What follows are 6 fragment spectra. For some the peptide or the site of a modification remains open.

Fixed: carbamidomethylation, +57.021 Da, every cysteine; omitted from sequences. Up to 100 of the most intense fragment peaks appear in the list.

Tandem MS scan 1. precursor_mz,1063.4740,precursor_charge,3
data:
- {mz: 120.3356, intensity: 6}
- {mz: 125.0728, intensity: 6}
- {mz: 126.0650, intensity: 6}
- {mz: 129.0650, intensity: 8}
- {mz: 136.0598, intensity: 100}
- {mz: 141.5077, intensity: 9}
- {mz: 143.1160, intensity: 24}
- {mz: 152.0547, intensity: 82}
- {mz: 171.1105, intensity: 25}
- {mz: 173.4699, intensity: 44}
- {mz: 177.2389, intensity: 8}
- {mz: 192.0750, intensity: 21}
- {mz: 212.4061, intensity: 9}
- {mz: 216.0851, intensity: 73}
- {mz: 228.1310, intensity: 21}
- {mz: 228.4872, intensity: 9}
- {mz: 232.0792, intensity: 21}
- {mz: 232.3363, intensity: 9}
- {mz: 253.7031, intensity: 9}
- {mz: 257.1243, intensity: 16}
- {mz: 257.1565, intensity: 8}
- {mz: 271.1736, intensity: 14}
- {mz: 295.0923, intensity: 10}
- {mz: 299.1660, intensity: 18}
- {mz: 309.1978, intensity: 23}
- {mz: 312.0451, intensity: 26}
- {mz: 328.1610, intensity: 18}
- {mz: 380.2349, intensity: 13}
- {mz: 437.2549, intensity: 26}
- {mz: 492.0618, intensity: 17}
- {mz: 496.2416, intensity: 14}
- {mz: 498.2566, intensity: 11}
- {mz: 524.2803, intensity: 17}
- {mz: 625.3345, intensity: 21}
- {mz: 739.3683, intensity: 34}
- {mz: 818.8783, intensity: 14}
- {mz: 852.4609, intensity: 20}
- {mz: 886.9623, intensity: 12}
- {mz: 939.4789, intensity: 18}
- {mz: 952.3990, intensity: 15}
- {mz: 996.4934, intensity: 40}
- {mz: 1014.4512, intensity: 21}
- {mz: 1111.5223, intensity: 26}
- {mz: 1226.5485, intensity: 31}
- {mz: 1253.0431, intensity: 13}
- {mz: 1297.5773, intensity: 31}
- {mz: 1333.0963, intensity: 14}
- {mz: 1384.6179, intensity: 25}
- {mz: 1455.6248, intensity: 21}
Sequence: AVGAQAS[Phospho]VGSR[Label:13C(6)15N(4)]SEGEGEAASADDGSLNTSGAGPK[Label:13C(6)15N(2)] (uncertain); else AVGAQASVGSR[Label:13C(6)15N(4)]S[Phospho]EGEGEAASADDGSLNTSGAGPK[Label:13C(6)15N(2)] (outside chance); else AVGAQASVGS[Phospho]R[Label:13C(6)15N(4)]SEGEGEAASADDGSLNTSGAGPK[Label:13C(6)15N(2)] (outside chance)
Species: Homo sapiens
Ion assignments (top candidate):
129.0650  int. GA
143.1160  a2
171.1105  b2
228.1310  b3
257.1243  int. GAQ
271.1736  a4
299.1660  b4
309.1978  y3
328.1610  int. GAQA
380.2349  y4
437.2549  y5
498.2566  b6
524.2803  y6
625.3345  y7
739.3683  y8
852.4609  y9
939.4789  y10
996.4934  y11
1014.4512  y22^2
1111.5223  y12
1226.5485  y13
1297.5773  y14
1384.6179  y15
1455.6248  y16

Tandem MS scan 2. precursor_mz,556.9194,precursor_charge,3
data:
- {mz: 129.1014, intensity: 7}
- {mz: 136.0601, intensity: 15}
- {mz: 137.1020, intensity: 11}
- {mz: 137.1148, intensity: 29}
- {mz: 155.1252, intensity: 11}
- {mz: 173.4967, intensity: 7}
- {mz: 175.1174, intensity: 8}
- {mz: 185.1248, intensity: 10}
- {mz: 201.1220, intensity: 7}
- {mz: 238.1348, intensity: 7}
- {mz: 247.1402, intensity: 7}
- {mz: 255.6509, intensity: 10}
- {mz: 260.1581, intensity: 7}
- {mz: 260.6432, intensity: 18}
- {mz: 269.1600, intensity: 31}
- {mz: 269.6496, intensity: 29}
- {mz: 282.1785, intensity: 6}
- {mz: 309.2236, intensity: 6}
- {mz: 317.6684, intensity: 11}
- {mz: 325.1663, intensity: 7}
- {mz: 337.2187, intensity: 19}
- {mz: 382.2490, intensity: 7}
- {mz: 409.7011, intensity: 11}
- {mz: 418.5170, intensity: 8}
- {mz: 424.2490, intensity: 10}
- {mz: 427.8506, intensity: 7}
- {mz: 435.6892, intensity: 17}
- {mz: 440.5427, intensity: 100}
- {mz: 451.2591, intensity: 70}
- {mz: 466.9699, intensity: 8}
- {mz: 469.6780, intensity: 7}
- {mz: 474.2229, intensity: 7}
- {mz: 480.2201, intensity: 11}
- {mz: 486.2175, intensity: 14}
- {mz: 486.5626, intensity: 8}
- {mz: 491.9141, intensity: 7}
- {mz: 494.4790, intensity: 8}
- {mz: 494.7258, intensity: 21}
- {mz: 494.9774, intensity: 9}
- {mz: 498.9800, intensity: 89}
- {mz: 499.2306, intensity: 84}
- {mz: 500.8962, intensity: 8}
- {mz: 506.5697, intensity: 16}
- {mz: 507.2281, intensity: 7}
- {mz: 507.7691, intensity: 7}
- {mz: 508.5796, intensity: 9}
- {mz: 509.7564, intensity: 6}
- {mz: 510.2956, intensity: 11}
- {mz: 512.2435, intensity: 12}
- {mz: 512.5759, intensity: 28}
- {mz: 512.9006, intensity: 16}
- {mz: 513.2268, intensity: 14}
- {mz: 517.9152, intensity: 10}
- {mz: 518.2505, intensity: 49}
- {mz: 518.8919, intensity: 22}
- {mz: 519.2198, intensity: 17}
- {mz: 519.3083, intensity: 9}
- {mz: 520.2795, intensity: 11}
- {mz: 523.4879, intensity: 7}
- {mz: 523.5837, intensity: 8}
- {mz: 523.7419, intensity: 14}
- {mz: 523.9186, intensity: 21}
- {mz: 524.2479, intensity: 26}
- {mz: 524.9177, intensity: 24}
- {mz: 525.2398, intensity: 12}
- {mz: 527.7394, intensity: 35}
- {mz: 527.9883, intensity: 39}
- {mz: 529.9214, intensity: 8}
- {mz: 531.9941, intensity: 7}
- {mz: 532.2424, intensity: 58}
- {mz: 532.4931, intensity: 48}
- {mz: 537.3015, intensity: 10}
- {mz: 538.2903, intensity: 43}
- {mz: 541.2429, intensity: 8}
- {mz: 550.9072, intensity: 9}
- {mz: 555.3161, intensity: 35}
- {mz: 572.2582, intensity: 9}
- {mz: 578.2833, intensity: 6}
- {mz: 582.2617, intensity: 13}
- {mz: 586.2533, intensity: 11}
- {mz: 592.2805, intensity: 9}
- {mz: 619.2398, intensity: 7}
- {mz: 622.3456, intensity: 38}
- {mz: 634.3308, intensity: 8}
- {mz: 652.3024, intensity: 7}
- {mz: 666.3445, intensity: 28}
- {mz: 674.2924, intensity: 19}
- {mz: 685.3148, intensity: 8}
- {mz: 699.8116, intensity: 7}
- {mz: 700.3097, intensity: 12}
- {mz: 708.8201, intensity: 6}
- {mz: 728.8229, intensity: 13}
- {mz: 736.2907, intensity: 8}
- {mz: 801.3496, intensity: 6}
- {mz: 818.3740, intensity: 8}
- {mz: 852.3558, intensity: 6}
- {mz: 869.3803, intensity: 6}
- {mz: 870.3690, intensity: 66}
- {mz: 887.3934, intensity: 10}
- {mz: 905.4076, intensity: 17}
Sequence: R[Label:13C(6)15N(4)]GLNSQSS[Phospho]DDHLNK[Label:13C(6)15N(2)] (favoured); else R[Label:13C(6)15N(4)]GLNSQS[Phospho]SDDHLNK[Label:13C(6)15N(2)] (outside chance)
Ion assignments (top candidate):
137.1148  y1-H2O
155.1252  y1
260.1581  y4^2
260.6432  b5-H2O^2
269.6496  b5^2
309.2236  a3
317.6684  y5^2
325.1663  b6-NH3^2
337.2187  b3
382.2490  y3
451.2591  b4
480.2201  int. DHLN
510.2956  a5
519.3083  y4
520.2795  b5-H2O
524.2479  p-H3PO4^3
538.2903  b5
550.9072  p-H2O^3
634.3308  y5
666.3445  b6
708.8201  b13-H3PO4^2
818.3740  y7-H3PO4
905.4076  y8-H3PO4

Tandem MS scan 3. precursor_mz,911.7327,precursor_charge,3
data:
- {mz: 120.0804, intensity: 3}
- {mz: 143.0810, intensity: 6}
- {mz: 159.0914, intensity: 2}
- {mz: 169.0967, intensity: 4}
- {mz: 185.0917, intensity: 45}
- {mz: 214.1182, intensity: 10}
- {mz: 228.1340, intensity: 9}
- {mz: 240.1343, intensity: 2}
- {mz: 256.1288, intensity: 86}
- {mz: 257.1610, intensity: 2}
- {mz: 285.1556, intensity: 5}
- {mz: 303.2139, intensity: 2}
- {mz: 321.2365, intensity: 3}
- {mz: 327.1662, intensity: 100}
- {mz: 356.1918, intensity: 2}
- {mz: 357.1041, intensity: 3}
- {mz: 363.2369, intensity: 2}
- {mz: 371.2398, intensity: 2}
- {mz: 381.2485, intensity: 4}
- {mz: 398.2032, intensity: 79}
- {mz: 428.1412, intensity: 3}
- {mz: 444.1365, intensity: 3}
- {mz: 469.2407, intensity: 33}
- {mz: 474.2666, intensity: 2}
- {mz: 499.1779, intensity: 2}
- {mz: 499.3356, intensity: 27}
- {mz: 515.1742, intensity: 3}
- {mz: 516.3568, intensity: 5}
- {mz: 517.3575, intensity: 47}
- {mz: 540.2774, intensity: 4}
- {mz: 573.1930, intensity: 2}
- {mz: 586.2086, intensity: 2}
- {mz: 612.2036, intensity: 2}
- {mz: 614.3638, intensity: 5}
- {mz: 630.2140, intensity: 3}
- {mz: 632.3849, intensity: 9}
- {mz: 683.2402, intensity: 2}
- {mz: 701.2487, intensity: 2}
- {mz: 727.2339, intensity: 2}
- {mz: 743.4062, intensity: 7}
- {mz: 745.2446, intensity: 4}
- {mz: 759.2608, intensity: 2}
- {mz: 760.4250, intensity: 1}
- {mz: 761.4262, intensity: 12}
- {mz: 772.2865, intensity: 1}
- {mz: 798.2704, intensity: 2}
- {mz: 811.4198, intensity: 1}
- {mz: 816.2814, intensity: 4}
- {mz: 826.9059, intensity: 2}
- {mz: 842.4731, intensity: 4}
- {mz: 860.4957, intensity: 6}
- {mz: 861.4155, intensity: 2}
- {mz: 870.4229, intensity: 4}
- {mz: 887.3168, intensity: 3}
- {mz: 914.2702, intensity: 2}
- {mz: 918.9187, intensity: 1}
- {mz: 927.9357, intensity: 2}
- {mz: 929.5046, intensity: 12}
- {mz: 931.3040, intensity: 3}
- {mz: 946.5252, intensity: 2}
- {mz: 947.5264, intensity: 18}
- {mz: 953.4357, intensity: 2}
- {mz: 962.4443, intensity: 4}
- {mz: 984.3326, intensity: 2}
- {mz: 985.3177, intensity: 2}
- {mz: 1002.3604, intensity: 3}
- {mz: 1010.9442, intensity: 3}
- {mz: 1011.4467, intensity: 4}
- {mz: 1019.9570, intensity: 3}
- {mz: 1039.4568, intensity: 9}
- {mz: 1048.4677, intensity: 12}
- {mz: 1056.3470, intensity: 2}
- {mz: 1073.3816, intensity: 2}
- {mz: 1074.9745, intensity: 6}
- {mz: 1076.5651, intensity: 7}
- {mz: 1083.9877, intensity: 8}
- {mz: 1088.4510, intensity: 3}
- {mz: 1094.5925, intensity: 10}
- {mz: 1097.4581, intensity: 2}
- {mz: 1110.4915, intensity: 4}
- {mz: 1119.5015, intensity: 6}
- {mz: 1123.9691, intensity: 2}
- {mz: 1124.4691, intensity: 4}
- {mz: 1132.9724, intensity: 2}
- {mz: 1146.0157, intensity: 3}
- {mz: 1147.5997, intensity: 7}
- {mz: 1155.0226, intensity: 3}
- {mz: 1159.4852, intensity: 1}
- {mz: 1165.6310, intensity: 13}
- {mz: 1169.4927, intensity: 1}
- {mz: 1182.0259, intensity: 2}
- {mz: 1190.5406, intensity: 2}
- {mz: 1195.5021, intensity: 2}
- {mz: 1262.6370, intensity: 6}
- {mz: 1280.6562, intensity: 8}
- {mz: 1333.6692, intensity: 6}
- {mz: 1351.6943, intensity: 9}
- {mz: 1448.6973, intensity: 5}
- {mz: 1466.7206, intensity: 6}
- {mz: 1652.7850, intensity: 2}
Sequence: [Acetyl]-AAAAAAAGDS[Phospho]DSWDADAFSVEDPVR[Label:13C(6)15N(4)]K[Label:13C(6)15N(2)] (favoured); else [Acetyl]-AAAAAAAGDSDS[Phospho]WDADAFSVEDPVR[Label:13C(6)15N(4)]K[Label:13C(6)15N(2)] (outside chance)
Species: Homo sapiens
Ion assignments (top candidate):
120.0804  F immonium
143.0810  int. AA
159.0914  W immonium
185.0917  b2
214.1182  int. AAA
228.1340  a3
256.1288  b3
285.1556  int. AAAA
321.2365  y2
327.1662  b4
363.2369  int. PVR[Label:13C(6)15N(4)]
398.2032  b5
469.2407  b6
474.2666  y8^2
517.3575  y4
540.2774  b7
632.3849  y5
761.4262  y6
826.9059  y14^2
860.4957  y7
861.4155  y15-H2O^2
870.4229  y15^2
927.9357  y16^2
947.5264  y8
962.4443  y17-H3PO4^2
1019.9570  y18-H3PO4^2
1048.4677  y19-H3PO4^2
1083.9877  y20-H3PO4^2
1088.4510  y19-H2O^2
1094.5925  y9
1097.4581  y19^2
1119.5015  y21-H3PO4^2
1123.9691  y20-H2O^2
1124.4691  y20-NH3^2
1132.9724  y20^2
1155.0226  y22-H3PO4^2
1159.4852  y21-H2O^2
1165.6310  y10
1169.4927  b13-H3PO4
1190.5406  y23-H3PO4^2
1195.5021  y22-NH3^2
1280.6562  y11
1351.6943  y12
1466.7206  y13

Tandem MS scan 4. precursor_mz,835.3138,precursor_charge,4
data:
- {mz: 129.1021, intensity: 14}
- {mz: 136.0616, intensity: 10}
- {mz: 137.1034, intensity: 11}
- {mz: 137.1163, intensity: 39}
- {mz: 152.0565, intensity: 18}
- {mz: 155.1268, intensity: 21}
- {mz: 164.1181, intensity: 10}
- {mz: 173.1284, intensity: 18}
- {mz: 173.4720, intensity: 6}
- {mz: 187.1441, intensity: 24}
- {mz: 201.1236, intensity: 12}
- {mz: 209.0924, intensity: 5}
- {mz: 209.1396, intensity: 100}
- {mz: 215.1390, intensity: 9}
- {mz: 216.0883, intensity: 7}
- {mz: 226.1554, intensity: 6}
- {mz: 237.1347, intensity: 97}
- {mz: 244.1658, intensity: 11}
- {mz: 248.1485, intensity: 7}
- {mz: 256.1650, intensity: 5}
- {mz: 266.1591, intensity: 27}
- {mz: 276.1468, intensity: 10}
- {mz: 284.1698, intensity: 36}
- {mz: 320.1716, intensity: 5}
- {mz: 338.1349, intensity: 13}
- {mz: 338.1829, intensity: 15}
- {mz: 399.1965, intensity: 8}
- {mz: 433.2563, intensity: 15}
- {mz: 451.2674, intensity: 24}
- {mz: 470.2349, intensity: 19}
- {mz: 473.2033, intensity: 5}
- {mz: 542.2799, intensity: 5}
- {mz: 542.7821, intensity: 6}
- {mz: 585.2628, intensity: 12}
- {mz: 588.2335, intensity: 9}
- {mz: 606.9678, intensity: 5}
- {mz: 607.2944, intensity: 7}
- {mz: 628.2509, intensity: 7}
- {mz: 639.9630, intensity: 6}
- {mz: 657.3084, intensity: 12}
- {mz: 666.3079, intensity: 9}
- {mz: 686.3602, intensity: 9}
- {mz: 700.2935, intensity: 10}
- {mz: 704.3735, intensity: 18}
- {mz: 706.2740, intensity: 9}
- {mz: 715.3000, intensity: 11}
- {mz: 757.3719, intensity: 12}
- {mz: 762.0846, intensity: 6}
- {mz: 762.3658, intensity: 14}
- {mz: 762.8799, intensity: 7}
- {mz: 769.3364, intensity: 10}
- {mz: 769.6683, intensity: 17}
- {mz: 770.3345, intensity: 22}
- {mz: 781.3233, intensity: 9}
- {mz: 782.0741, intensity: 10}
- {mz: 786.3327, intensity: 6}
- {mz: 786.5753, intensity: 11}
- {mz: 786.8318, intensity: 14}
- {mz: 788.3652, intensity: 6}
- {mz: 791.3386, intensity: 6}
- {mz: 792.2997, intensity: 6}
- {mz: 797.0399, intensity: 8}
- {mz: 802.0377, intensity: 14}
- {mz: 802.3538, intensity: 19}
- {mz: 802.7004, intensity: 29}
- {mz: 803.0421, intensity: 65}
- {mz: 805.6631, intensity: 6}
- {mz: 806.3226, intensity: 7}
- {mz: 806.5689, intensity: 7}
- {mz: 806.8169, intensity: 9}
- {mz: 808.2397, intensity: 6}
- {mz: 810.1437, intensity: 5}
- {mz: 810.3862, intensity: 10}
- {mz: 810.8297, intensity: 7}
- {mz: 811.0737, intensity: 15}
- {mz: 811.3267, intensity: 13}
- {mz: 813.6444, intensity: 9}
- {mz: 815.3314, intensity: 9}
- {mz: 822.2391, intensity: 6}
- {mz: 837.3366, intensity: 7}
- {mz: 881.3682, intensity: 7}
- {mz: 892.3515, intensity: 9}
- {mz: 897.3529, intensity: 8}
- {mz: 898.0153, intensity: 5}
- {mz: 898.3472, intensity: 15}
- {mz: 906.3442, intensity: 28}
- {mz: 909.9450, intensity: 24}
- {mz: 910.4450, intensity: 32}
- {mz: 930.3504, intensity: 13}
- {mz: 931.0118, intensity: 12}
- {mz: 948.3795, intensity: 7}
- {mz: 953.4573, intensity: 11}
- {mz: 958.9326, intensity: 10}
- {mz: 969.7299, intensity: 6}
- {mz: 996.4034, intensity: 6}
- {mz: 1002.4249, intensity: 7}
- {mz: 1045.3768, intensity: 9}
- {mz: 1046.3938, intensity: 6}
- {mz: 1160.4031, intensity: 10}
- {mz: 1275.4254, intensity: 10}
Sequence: HVTLPSS[Phospho]PR[Label:13C(6)15N(4)]S[Phospho]NT[Phospho]PMGDK[Label:13C(6)15N(2)]DDDDDDDADEK[Label:13C(6)15N(2)] (probable)
Monoisotopic mass: 3337.2255 Da | Bonds covered: 18 of 27 | Species: Homo sapiens
Ion assignments:
137.1163  y1-H2O
155.1268  y1
173.1284  int. VT-CO
187.1441  int. TL-CO
201.1236  int. VT
209.1396  a2
215.1390  int. TL
237.1347  b2
266.1591  y2-H2O
284.1698  y2
320.1716  b3-H2O
338.1829  b3
399.1965  y3
433.2563  b4-H2O
451.2674  b4
470.2349  y4
585.2628  y5
700.2935  y6
704.3735  b7-H3PO4
706.2740  y12^2
715.3000  b12-H3PO4^2
792.2997  y14^2
802.3538  b7
810.8297  p-H3PO4^4
811.0737  p-H3PO4^4+i
811.3267  p-H3PO4^4+2i
815.3314  y7
897.3529  y16-H2O^2
898.3472  b15-NH3^2
906.3442  y16^2
930.3504  y8
1045.3768  y9
1046.3938  y9+i
1160.4031  y10
1275.4254  y11

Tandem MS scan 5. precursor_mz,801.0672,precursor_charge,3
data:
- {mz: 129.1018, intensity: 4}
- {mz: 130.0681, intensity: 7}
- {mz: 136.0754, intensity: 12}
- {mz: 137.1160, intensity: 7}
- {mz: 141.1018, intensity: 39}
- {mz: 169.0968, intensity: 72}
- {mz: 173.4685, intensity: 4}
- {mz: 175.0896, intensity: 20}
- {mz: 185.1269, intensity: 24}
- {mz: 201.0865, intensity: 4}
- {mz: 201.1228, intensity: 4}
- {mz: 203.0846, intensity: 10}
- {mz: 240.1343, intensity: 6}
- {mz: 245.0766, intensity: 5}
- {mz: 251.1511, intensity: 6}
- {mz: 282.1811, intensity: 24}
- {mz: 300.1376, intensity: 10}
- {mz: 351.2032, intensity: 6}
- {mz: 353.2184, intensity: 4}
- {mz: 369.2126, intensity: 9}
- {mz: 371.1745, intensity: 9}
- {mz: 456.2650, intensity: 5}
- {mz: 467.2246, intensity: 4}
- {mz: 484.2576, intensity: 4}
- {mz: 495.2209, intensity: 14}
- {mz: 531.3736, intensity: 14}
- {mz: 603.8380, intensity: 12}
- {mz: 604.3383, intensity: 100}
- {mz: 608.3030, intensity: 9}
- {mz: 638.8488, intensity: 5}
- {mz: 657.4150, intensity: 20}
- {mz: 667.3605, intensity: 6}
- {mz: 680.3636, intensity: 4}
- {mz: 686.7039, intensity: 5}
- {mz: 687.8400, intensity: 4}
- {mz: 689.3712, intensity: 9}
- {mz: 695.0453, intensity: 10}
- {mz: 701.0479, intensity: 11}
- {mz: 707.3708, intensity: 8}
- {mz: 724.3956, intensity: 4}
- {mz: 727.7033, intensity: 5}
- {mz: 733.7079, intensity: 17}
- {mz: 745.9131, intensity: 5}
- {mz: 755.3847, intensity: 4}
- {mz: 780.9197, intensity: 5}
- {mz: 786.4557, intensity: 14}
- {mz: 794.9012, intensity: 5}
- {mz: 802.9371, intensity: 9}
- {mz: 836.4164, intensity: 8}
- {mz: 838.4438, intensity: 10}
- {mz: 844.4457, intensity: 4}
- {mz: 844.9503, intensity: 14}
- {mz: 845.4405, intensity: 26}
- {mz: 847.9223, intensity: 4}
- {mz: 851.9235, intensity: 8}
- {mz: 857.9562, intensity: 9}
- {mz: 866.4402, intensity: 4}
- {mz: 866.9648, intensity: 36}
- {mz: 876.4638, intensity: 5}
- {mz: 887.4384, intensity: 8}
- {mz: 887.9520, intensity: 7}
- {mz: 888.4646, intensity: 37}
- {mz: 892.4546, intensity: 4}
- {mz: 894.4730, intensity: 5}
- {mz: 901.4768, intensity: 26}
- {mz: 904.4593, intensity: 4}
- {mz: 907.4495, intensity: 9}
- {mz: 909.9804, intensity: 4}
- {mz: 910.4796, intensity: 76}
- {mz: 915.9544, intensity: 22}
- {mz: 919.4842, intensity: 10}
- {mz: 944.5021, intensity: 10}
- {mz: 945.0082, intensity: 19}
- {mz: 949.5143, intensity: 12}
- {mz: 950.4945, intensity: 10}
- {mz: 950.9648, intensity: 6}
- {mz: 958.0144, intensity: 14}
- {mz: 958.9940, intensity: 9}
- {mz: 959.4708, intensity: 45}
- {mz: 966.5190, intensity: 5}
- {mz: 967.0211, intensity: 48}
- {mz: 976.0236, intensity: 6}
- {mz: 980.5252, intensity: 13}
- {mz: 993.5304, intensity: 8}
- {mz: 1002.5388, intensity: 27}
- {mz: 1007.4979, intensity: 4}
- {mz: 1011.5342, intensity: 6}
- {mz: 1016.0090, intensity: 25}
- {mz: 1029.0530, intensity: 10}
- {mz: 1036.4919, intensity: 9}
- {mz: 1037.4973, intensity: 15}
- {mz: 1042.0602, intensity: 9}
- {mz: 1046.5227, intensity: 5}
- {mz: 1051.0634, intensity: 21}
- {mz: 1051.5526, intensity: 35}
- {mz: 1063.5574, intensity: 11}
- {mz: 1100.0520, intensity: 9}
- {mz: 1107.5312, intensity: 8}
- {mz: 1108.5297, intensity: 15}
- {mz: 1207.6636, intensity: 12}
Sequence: MAPALSGANLTS[Phospho]PR[Label:13C(6)15N(4)]VPLSAYER[Label:13C(6)15N(4)] (secure)
Monoisotopic mass: 2400.1776 Da | Bonds covered: 13 of 21 | Species: Homo sapiens
Ion assignments:
136.0754  Y immonium
141.1018  int. AP-CO
169.0968  int. AP
175.0896  a2
185.1269  y1
201.1228  int. LS
203.0846  b2
240.1343  int. APA
282.1811  int. PAL
300.1376  b3
353.2184  int. APAL
369.2126  int. PALS
371.1745  b4
456.2650  a5
484.2576  b5
604.3383  y10^2
638.8488  y11-H3PO4^2
680.3636  b14-H3PO4^2
687.8400  y11^2
689.3712  y12-H3PO4^2
733.7079  y20^3
745.9131  y13-H3PO4^2
794.9012  y13^2
802.9371  y14-H3PO4^2
838.4438  y15-H3PO4^2
845.4405  y7
851.9235  y14^2
866.9648  y16-H3PO4^2
887.4384  y15^2
887.9520  y15^2+i
907.4495  y16-NH3^2
910.4796  y17-H3PO4^2
915.9544  y16^2
944.5021  y8
950.9648  y17-NH3^2
959.4708  y17^2
967.0211  y18-H3PO4^2
1002.5388  y19-H3PO4^2
1007.4979  y18-NH3^2
1016.0090  y18^2
1051.0634  y20-H3PO4^2
1051.5526  y20-H3PO4^2+i
1100.0520  y20^2
1207.6636  y10

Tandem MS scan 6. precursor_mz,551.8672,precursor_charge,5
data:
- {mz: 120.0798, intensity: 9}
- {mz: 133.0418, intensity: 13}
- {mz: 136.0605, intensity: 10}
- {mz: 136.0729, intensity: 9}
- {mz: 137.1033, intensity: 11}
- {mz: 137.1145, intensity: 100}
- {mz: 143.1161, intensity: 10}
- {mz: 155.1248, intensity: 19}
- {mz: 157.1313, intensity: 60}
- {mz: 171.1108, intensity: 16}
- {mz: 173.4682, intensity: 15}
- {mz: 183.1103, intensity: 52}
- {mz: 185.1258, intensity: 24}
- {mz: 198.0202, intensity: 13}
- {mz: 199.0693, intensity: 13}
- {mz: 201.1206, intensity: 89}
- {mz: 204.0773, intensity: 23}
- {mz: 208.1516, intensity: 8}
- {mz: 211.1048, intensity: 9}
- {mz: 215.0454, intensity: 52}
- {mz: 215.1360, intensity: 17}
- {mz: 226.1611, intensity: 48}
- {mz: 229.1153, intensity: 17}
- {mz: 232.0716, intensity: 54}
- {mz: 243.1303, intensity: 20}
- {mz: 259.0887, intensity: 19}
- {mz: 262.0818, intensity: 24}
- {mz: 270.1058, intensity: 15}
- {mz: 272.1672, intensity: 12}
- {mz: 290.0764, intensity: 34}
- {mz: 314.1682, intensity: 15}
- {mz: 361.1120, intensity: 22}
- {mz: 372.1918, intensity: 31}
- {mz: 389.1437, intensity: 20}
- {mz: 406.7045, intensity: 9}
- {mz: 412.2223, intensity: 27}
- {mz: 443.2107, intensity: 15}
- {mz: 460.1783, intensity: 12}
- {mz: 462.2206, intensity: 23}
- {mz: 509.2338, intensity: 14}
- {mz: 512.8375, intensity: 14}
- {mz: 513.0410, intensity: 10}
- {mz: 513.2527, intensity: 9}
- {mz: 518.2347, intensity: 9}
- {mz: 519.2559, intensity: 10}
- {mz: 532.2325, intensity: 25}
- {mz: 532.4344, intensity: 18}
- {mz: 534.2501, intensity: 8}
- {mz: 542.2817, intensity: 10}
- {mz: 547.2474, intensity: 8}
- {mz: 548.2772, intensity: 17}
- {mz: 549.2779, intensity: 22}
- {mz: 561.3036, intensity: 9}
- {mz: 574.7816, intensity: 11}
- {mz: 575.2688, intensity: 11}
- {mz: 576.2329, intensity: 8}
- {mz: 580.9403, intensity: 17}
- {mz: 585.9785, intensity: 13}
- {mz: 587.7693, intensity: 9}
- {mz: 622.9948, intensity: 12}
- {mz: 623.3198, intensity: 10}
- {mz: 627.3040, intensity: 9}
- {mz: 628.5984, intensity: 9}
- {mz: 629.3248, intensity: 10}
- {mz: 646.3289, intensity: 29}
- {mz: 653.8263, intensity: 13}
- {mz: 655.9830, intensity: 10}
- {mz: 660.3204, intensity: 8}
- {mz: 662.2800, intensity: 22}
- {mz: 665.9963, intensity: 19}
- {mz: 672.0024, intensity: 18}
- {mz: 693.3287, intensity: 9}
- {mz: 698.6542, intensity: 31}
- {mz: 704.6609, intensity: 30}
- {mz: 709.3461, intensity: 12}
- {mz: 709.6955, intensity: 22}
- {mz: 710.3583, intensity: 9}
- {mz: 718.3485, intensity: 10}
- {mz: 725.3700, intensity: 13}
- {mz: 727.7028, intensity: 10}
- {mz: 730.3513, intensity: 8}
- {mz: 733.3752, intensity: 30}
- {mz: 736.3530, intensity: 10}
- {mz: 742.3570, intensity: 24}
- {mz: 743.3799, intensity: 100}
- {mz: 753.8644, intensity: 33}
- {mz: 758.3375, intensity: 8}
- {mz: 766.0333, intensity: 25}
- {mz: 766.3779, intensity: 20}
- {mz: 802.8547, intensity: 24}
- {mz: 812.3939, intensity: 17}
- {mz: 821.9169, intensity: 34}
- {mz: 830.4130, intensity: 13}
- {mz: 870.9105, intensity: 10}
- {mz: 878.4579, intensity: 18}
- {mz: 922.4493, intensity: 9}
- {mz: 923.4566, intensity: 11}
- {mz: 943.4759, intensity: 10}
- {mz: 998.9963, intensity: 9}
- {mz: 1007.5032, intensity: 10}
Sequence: ACEVALEEIK[Label:13C(6)15N(2)]AETEK[Label:13C(6)15N(2)]QS[Phospho]PPHGEAK[Label:13C(6)15N(2)] (secure)
Monoisotopic mass: 2754.2998 Da | Bonds covered: 15 of 23 | Species: Homo sapiens
Ion assignments:
133.0418  C(cam) immonium
137.1145  y1-H2O
155.1248  y1
204.0773  a2
208.1516  y2-H2O
226.1611  y2
232.0716  b2
314.1682  int. ALE
361.1120  b3
372.1918  y7^2
389.1437  int. CEV
406.7045  y8-H3PO4^2
412.2223  y4
443.2107  int. ALEE
460.1783  b4
518.2347  int. PPHGE
549.2779  y5
580.9403  y15^3
587.7693  y10^2
646.3289  y6
653.8263  y12-H3PO4^2
704.6609  y18^3
725.3700  y7-H2O
742.3570  y19^3
743.3799  y7
753.8644  y14-H3PO4^2
758.3375  y13-H2O^2
766.0333  y20^3
766.3779  y20^3+i
802.8547  y14^2
812.3939  y8-H3PO4
821.9169  y15-H3PO4^2
870.9105  y15^2
878.4579  y16-H3PO4^2
923.4566  b16^2
1007.5032  y18-H3PO4^2

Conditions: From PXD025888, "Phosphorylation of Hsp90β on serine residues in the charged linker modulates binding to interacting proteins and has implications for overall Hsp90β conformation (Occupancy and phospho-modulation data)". Material from Homo sapiens was analysed. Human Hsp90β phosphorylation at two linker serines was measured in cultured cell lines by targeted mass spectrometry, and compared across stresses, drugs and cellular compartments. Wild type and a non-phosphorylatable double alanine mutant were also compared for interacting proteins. The instrument was Orbitrap Fusion.